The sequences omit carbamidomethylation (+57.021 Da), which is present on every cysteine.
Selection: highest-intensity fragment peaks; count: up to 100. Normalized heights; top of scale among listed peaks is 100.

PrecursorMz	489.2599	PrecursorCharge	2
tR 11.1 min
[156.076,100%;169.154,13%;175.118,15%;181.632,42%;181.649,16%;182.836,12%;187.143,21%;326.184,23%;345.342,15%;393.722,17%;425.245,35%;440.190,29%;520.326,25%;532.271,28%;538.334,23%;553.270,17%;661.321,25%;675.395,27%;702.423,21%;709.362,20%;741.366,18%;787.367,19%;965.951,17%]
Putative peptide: SSQHIVGIH
Reliability: near certain
PTMs: none | Calculated monoisotopic mass: 976.5090 Da | Precursor mass error: -3.9 ppm | Bonds covered: 6 of 8 | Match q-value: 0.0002 | Protein match: Casein kinase I homolog 3 (YCK3, P39962) | Species: Saccharomyces cerevisiae | Measured neutral mass: 976.505 Da | Residues whose order the peaks leave open: S1-Q3
Annotation: 156.08 y1; 326.18 y3; 393.72 y7-NH3^2; 425.25 y4; 440.19 b4; 538.33 y5; 553.27 b5; 675.40 y6; 709.36 b7

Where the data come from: Origin (species): Saccharomyces cerevisiae. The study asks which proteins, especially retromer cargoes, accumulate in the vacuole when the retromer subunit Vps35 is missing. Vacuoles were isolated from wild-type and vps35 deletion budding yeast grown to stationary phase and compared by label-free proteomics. Experimental condition: strain: BY4741; material: isolated vacuoles; genotype: wild type; time: stationary phase. Digestion was done with trypsin. Acquired on Orbitrap Eclipse with HCD.